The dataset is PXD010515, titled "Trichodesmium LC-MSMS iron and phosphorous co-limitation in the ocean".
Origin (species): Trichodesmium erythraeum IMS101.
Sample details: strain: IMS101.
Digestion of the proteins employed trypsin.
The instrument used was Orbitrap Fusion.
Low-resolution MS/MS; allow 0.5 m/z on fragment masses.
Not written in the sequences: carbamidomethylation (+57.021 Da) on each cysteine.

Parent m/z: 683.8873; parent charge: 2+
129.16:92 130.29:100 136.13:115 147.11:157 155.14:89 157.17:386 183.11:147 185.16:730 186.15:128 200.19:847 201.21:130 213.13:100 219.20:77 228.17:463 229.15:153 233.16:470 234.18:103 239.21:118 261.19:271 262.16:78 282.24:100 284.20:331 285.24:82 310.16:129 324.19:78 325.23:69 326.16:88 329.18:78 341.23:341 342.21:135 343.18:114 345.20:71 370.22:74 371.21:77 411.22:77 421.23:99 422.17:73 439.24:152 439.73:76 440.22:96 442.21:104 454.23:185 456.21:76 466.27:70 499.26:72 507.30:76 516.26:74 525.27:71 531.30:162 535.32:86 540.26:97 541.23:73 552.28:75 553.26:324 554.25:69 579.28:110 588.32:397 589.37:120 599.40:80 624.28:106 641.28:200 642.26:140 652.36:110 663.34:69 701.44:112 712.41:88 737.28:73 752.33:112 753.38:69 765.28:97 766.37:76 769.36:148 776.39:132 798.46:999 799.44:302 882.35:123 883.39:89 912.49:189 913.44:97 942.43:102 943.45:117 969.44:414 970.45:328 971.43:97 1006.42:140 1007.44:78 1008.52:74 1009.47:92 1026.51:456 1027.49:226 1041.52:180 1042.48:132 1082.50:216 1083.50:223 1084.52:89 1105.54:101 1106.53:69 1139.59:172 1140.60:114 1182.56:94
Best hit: NLINNPLGGEVVK (almost certain, 99%)
Elemental formula: C60H103N17O19
Calculated monoisotopic mass: 1365.7616 Da
Error: -1.1 ppm
Matched intensity: 34%
From protein: Plasmid stabilization system (Tery_1455, Q115S9)
Organism: Trichodesmium erythraeum
Labelled peaks: 147.11 [y1], 345.20 [y3], 531.30 [y5], 588.32 [y6], 701.44 [y7], 798.46 [y8], 912.49 [y9], 1026.51 [y10], 1139.59 [y11], 341.23 [b3], 129.16 [y1-H2O], 456.21 [y4-H2O], 324.19 [b3-NH3], 552.28 [b5-NH3], 200.19 [a2], 228.17 [b2 or y2-H2O], 589.37 [y6 isotope], 799.44 [y8 isotope], 913.44 [y9 isotope], 1027.49 [y10 isotope], 1140.60 [y11 isotope]